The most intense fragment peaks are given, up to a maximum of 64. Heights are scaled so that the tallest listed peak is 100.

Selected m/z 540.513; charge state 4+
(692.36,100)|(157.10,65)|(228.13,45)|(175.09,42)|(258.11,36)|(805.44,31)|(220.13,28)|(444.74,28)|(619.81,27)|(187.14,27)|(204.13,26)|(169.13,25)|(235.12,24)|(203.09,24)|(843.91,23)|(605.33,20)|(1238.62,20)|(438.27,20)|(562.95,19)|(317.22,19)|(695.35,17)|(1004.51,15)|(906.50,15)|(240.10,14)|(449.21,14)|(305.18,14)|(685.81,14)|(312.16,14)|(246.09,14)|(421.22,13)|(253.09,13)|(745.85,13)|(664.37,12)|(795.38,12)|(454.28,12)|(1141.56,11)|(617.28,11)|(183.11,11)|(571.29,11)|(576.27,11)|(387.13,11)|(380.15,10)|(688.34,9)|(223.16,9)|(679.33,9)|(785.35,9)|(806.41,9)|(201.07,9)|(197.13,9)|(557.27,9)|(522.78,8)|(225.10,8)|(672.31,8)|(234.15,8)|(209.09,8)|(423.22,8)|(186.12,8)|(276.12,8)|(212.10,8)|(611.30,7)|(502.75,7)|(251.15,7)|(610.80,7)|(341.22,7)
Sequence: GVAMNPVDHPHGGGE[Methyl]GRTSGGR
Assignment confidence: very low
Lower-ranked matches: GVAMNPVDHPHGGGEGR[Methyl]TSGGR (very low)
Neutral mass: 2158.023 Da
Annotated peaks (first sequence):
(692.36,100) none|(157.10,65) b2|(228.13,45) b3|(175.09,42) none|(258.11,36) GGE[Methyl] internal|(805.44,31) none|(220.13,28) none|(444.74,28) none|(619.81,27) y13 2+|(187.14,27) none|(204.13,26) none|(169.13,25) none|(235.12,24) none|(203.09,24) none|(843.91,23) y17 2+|(605.33,20) none|(1238.62,20) y13|(438.27,20) none|(562.95,19) y17 3+|(317.22,19) none|(695.35,17) none|(1004.51,15) y11|(906.50,15) none|(240.10,14) none|(449.21,14) none|(305.18,14) none|(685.81,14) none|(312.16,14) none|(246.09,14) none|(421.22,13) none|(253.09,13) none|(745.85,13) y15 2+|(664.37,12) none|(795.38,12) y16 2+|(454.28,12) none|(1141.56,11) y12|(617.28,11) none|(183.11,11) none|(571.29,11) y12 2+|(576.27,11) none|(387.13,11) none|(380.15,10) none|(688.34,9) y14 2+|(223.16,9) none|(679.33,9) y14-H2O 2+|(785.35,9) none|(806.41,9) none|(201.07,9) none|(197.13,9) none|(557.27,9) none|(522.78,8) none|(225.10,8) none|(672.31,8) none|(234.15,8) none|(209.09,8) none|(423.22,8) none|(186.12,8) none|(276.12,8) none|(212.10,8) none|(611.30,7) y13-NH3 2+|(502.75,7) y11 2+|(251.15,7) none|(610.80,7) y13-H2O 2+|(341.22,7) none

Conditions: For digestion, trypsin was used. Spectra were recorded on Q Exactive HF using HCD fragmentation.